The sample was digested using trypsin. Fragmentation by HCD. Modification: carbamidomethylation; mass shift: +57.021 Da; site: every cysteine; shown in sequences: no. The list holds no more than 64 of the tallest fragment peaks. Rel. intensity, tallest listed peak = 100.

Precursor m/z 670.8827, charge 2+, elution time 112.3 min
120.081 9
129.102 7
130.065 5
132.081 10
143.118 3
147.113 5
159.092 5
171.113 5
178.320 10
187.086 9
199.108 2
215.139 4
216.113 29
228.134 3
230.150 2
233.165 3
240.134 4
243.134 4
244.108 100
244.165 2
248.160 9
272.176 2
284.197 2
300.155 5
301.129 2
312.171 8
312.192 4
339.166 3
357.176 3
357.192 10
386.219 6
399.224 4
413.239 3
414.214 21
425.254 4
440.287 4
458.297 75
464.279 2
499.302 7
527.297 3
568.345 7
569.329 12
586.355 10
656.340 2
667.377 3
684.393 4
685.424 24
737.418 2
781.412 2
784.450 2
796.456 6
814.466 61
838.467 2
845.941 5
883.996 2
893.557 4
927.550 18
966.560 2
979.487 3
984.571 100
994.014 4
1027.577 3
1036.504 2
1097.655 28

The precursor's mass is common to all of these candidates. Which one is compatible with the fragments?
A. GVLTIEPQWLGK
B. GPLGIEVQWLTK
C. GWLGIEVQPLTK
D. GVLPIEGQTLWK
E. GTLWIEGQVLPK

Best fit: C
Count of matched b and y ions: 2 for A, 2 for B, 15 for C, 1 for D and 2 for E.

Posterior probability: 0.99
Assignments: 147.113 y1+ +K, 248.160 y2+ +T, 458.297 y4+ +PL, 586.355 y5+ +Q, 685.424 y6+ +V, 814.466 y7+ +E, 927.550 y8+ +I, 464.279 y8++, 984.571 y9+ +G, 1097.655 y10+ +L, 244.108 b2+ +GW, 357.192 b3+ +L, 414.214 b4+ +G, 527.297 b5+ +I, 656.340 b6+ +E, 129.102 y1-H2O+, 230.150 y2-H2O+, 440.287 y4-H2O+, 568.345 y5-H2O+, 569.329 y5-NH3+, 796.456 y7-H2O+, 399.224 y7-NH3++, 966.560 y9-H2O+, 216.113 a2+, 386.219 a4+, 499.302 a5+, 143.118 internal-LG-CO, 171.113 internal-LG, 215.139 internal-LT, 228.134 internal-VQ, 243.134 internal-IE, 284.197 internal-LGI, 300.155 internal-GIE, 312.192 internal-PLT, 339.166 internal-EVQ-H2O, 357.176 internal-EVQ, 413.239 internal-LGIE, 159.092 W immonium